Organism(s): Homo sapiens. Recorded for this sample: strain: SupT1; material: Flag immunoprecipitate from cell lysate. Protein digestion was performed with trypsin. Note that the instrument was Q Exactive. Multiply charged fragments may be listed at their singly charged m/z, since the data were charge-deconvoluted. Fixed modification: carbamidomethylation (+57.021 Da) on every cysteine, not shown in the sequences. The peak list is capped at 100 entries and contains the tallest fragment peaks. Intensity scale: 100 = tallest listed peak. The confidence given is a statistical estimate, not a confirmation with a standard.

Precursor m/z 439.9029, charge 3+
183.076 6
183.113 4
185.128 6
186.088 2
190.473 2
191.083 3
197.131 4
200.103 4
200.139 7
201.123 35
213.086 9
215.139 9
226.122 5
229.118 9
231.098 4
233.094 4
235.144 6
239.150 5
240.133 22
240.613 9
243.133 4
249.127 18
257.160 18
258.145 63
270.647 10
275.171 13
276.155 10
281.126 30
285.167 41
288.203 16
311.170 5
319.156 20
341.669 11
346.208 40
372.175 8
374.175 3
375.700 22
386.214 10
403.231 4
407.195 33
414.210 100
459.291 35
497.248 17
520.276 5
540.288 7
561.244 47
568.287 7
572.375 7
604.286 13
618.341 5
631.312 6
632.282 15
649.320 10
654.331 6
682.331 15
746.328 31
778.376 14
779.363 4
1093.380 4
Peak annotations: 185.128 LA internal, 186.088 AN internal, 200.103 AQ internal, 257.160 y2-H2O, 258.145 y2-NH3, 275.171 y2, 281.126 b4++, 285.167 b2, 346.208 y3, 386.214 a3, 414.210 b3, 459.291 y4, 497.248 b4-CH4SO, 561.244 b4, 568.287 b5-CH4SO, 572.375 y5, 604.286 a5, 632.282 b5, 682.331 b6-CH4SO, 746.328 b6
Proposed sequence: RQEM(ox)ANILAQK - 99%
Modifications: oxidation on M4 | Elemental formula: C54H96N18O18S | Intensity explained: 58% | Cleavages seen: 8 of 10 | Protein match: Engulfment and cell motility protein 1 (ELMO1, Q92556) | Location: 259-269 | Precursor neutral mass: 1316.687 Da